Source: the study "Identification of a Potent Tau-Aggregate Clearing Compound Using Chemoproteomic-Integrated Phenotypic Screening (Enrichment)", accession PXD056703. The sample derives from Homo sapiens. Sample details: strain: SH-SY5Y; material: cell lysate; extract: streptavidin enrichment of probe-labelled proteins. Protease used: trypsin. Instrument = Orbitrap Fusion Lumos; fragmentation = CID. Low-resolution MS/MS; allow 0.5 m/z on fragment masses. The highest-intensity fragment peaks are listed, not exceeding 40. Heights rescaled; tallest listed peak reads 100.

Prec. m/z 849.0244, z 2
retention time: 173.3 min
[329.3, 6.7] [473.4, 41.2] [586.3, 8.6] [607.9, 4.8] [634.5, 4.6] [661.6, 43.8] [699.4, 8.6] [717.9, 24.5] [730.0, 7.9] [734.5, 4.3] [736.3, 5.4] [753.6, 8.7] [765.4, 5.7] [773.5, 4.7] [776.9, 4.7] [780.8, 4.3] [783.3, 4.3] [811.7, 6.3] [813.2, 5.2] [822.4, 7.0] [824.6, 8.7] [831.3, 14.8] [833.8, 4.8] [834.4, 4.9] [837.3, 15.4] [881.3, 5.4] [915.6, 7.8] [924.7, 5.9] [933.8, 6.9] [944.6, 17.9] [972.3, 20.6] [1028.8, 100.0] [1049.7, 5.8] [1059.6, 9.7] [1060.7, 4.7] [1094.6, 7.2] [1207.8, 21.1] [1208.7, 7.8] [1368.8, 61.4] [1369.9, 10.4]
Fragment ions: y8+ (944.6); y9+ +D (1059.6); y12+ +PVL (1368.8); b1+ +(+229.16)-V (329.3); b5+ (753.6); y9+ iso1 (1060.7); y12+ iso1 (1369.9)
Proposed peptide: (+229.16)-VPVLDTLIELVTR (90%)
Mods: a TMT 6/10/11-plex tag on the N-terminus
Molecular formula: C75[13C]4H138N17[15N]O22
Calculated monoisotopic mass: 1696.0338 Da
Matched intensity: 22%
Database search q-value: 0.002
Protein's organism: Homo sapiens